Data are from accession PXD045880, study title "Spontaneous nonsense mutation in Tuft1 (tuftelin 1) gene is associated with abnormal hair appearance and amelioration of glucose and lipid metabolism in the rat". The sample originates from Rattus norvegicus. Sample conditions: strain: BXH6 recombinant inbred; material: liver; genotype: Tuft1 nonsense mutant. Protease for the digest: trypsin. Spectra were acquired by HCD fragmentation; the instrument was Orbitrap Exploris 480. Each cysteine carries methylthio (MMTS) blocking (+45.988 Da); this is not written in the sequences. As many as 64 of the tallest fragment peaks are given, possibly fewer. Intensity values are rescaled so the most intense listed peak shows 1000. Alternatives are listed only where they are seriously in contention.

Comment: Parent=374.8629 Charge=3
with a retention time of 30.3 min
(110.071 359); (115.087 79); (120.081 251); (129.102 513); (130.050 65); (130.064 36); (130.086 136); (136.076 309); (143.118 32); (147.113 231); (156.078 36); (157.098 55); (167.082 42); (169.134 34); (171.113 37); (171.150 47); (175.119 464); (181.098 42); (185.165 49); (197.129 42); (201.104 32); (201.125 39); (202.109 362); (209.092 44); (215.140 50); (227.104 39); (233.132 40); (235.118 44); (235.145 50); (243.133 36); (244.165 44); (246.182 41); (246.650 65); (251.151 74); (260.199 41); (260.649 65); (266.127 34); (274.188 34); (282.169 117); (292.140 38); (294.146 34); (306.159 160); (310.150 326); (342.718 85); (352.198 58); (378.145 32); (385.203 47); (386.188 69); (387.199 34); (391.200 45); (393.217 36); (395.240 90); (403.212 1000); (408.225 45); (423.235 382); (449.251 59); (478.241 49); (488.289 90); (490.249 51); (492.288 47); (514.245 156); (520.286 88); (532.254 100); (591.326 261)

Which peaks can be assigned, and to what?
* 175.119 = y1+
* 306.159 = y2+
* 403.212 = y3+
* 202.109 = y3++
* 532.254 = y4+
* 310.150 = b3+
* 423.235 = b4+
* 520.286 = b5+
* 260.649 = b5++
* 591.326 = b6+
* 385.203 = y3-H2O+
* 386.188 = y3-NH3+
* 514.245 = y4-H2O+
* 292.140 = b3-H2O+
* 395.240 = a4+
* 209.092 = EP-H2O internal
* 227.104 = EP internal
* 251.151 = HL internal
* 352.198 = THL internal
* 449.251 = THLP internal
* 110.071 = imm(H)

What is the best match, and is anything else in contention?
ATHLPAEPMR (firm, 99%)

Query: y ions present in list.
y1, y2, y3 and y4.